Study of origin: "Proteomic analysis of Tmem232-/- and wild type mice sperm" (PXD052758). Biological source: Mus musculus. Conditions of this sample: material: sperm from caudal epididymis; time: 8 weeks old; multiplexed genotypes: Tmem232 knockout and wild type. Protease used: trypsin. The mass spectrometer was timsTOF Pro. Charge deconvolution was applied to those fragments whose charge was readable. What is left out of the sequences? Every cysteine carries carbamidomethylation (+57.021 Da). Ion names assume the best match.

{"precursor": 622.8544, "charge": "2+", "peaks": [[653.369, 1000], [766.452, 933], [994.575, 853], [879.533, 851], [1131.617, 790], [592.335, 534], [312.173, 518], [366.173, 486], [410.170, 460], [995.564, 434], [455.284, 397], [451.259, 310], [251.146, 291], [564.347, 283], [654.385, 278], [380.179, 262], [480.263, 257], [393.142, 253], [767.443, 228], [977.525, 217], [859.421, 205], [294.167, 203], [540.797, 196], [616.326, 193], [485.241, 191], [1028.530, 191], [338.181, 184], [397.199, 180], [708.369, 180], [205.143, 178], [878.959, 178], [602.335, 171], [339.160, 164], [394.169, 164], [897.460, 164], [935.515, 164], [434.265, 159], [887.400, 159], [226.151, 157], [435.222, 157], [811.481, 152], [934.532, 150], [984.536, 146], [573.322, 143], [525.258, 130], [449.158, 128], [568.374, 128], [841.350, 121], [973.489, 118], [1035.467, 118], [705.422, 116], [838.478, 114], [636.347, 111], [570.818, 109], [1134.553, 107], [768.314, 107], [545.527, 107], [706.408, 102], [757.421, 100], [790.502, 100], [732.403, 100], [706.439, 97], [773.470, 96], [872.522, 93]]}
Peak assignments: [(251.15, "b2"), (294.17, "y2-H2O"), (312.17, "y2"), (338.18, "a3"), (366.17, "b3"), (410.17, "y3-NH3"), (455.28, "internal DIII"), (564.35, "a5"), (592.34, "b5"), (636.35, "y5-NH3"), (653.37, "y5"), (705.42, "b6"), (766.45, "y6"), (879.53, "y7"), (977.53, "y8-NH3"), (994.58, "y8"), (1131.62, "y9")]
Candidate: LHDIIIIDHR [0.99]
PTMs: none
Elemental formula: C56H93N17O15
Theoretical neutral mass: 1243.7037 Da
Mass error: -7.6 ppm
Explained intensity: 52%
Backbone bonds with an ion: 7 of 9
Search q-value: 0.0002
Organism: Mus musculus
Order taken from the database: I7-D8, H9-R10